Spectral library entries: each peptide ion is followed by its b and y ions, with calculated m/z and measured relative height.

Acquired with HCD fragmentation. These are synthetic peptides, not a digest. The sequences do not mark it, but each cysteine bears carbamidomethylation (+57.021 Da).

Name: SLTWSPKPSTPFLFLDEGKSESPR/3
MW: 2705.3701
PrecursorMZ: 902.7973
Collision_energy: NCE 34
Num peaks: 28
175.12 40 y1
201.12 43 b2
272.17 10 y2
302.17 32 b3
359.20 24 y3
380.70 9 y7^2+
445.22 21 y8^2+
488.25 17 y4
559.28 21 y10^2+
575.28 50 y5
632.81 23 y11^2+
665.35 10 b12^2+
689.35 13 y12^2+
760.39 59 y7
811.41 33 y14^2+
889.44 68 y8
953.98 32 y17^2+
984.51 12 b9
1004.46 100 y9
1018.03 12 y18^2+
1066.55 18 y19^2+
1085.56 35 b10
1117.55 78 y10
1264.62 68 y11
1329.68 30 b12
1377.70 21 y12
1442.77 11 b13
1621.82 14 y14

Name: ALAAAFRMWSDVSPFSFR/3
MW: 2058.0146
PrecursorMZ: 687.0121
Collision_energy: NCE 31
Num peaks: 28
175.12 4 y1
185.13 31 b2
256.17 14 b3
327.17 9 y5^2+
327.20 2 b4
370.69 3 y6^2+
398.24 2 b5
409.22 3 y3
556.29 4 y4
653.34 24 y5
701.41 1 b7
740.37 19 y6
757.86 4 y12^2+
831.40 16 y13^2+
832.45 3 b8
839.44 10 y7
866.92 27 y14^2+
902.44 40 y15^2+
937.95 100 y16^2+
954.47 4 y8
994.50 1 y17^2+
1018.53 2 b9
1041.50 5 y9
1105.56 1 b10
1220.59 8 b11
1227.58 1 y10
1319.66 1 b12
1406.69 1 b13

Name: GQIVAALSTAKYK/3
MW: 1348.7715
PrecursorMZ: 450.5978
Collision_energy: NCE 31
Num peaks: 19
147.11 27 y1
186.09 100 b2
299.17 13 b3
310.18 8 y2
349.20 7 y6^2+
398.24 2 b4
405.74 14 y7^2+
438.27 11 y3
441.26 28 y8^2+
476.78 36 y9^2+
509.31 11 y4
526.31 36 y10^2+
582.85 10 y11^2+
610.36 20 y5
697.39 68 y6
810.47 30 y7
881.51 33 y8
952.55 50 y9
1051.61 4 y10

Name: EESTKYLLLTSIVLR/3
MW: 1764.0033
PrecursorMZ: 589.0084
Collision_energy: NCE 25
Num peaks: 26
175.12 4 y1
250.68 2 y4^2+
259.09 6 b2
288.20 7 y2
294.20 3 y5^2+
344.72 17 y6^2+
387.27 33 y3
401.26 7 y7^2+
426.21 3 b7^2+
457.81 1 y8^2+
482.75 8 b8^2+
500.36 30 y4
539.29 6 b9^2+
587.39 71 y5
589.82 5 b10^2+
659.93 1 y11^2+
688.44 100 y6
710.45 2 y12^2+
738.33 2 b6
801.52 30 y7
818.49 1 y14^2+
851.41 10 b7
914.60 4 y8
964.50 28 b8
1077.58 8 b9
1178.63 1 b10

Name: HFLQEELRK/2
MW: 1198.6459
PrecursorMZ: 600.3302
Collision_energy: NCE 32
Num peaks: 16
147.11 2 y1
285.13 98 b2
303.21 2 y2
398.22 10 b3
401.72 1 y6^2+
416.30 15 y3
458.27 2 y7^2+
526.28 4 b4
527.28 15 b8^2+
531.80 14 y8^2+
545.34 8 y4
655.32 3 b5
674.38 15 y5
802.44 29 y6
915.53 100 y7
1062.59 52 y8

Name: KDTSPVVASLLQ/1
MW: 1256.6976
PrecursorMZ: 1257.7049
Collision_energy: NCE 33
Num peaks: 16
147.08 10 y1
244.13 14 b2
260.16 8 y2
345.18 8 b3
432.21 19 b4
460.28 3 y4
529.26 7 b5
628.33 69 b6
630.38 4 y6
727.40 100 b7
798.44 84 b8
826.50 18 y8
885.47 46 b9
998.55 79 b10
1111.64 76 b11
1129.61 3 y11

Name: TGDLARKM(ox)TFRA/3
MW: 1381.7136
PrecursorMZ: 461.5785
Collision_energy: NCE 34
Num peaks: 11
159.08 43 b2
274.10 34 b3
393.22 8 y3
463.26 15 y7^2+
494.27 12 y4
498.77 52 y8^2+
555.32 66 y9^2+
612.83 63 y10^2+
614.33 3 b6
641.34 100 y11^2+
769.40 3 y6

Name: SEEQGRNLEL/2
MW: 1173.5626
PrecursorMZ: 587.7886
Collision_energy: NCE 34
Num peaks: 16
132.10 31 y1
217.08 100 b2
261.14 5 y2
346.12 17 b3
401.18 9 b7^2+
457.72 8 b8^2+
522.24 1 b9^2+
644.37 6 y5
687.31 14 b6
701.39 74 y6
801.35 58 b7
829.45 62 y7
914.43 41 b8
958.50 81 y8
1043.48 31 b9
1087.54 2 y9

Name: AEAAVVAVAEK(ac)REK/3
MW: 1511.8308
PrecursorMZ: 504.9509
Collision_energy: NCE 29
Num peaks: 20
147.11 2 y1
201.09 37 b2
272.12 11 b3
343.16 2 b4
401.72 2 y6^2+
432.26 2 y3
451.26 6 y7^2+
486.78 16 y8^2+
536.31 34 y9^2+
541.30 2 b6
585.85 25 y10^2+
602.36 5 y4
621.36 29 y11^2+
656.88 100 y12^2+
721.40 9 y13^2+
731.40 8 y5
802.44 22 y6
901.51 15 y7
972.55 22 y8
1071.62 8 y9

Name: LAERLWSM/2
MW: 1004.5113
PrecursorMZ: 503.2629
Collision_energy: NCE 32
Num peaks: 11
150.06 97 y1
185.13 18 b2
237.09 52 y2
428.74 4 b7^2+
470.27 29 b4
583.36 25 b5
692.35 14 y5
769.44 51 b6
821.40 87 y6
856.47 50 b7
892.43 100 y7

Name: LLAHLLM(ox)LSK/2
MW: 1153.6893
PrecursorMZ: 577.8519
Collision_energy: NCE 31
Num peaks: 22
147.11 29 y1
227.18 67 b2
234.14 33 y2
298.21 11 b3
347.23 15 y3
404.74 7 b7^2+
429.25 83 y7^2+
435.27 32 b4
464.77 100 y8^2+
494.26 17 y4
504.80 4 b9^2+
521.31 48 y9^2+
548.36 25 b5
607.35 44 y5
661.44 14 b6
720.43 63 y6
808.47 21 b7
857.49 42 y7
921.56 10 b8
928.53 64 y8
1008.59 5 b9
1041.61 4 y9

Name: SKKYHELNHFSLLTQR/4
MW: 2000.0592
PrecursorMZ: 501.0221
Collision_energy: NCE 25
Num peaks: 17
322.68 2 b5^2+
379.86 2 b9^3+
387.20 1 b6^2+
404.23 7 y3
428.89 5 b10^3+
432.75 1 y7^2+
457.90 9 b11^3+
495.59 3 b12^3+
500.76 2 b8^2+
501.28 100 y8^2+
517.31 7 y4
569.29 15 b9^2+
595.98 4 y14^3+
630.39 4 y5
686.34 2 b11^2+
717.43 7 y6
742.89 3 b12^2+